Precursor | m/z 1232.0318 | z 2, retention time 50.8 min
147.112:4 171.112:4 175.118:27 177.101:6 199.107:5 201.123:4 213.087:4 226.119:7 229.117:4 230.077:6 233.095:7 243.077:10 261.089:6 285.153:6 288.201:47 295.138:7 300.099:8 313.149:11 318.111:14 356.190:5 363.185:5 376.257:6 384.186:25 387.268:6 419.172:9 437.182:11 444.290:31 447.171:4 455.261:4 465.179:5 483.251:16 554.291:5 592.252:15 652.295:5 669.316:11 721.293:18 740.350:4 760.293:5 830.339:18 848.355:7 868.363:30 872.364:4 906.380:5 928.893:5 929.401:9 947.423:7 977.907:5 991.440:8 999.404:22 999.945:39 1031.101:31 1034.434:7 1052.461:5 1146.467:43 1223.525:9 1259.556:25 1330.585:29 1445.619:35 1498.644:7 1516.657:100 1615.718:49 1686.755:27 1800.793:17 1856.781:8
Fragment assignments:
147.112,y_1
363.185,y_3
592.252,y_5
721.293,y_6
868.363,y_7
999.404,y_8
1146.467,y_9
1259.556,y_10
1330.585,y_11
1445.619,y_12
1516.657,y_13
1615.718,y_14
1686.755,y_15
1800.793,y_16
999.945,y_18++
261.089,b_2
318.111,b_3
465.179,b_4
848.355,b_8
947.423,b_9
1498.644,y_13-H2O
991.440,y_18-NH3++
243.077,b_2-H2O
300.099,b_3-H2O
447.171,b_4-H2O
760.293,b_7-NH3
830.339,b_8-H2O
929.401,b_9-H2O
233.095,a_2
437.182,a_4
1223.525,p-NH3++
171.112,internal-AV
199.107,internal-PT
230.077,internal-ND
285.153,internal-NAV
295.138,internal-PTN-H2O
313.149,internal-PTN
356.190,internal-NAVA
384.186,internal-PTNA
483.251,internal-PTNAV
554.291,internal-PTNAVA
Proposed peptides:
- EMGFPTNAVADALFMFENDTDK 0.90
Bond coverage: 17 of 21; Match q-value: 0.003; Neutral mass: 2462.049 Da

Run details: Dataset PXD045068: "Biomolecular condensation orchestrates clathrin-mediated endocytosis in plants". Sampled organism(s): Arabidopsis thaliana. Recorded for this sample: strain: PSB-D; material: cell suspension culture. Enzyme used for proteolysis: trypsin. Measured on Q Exactive.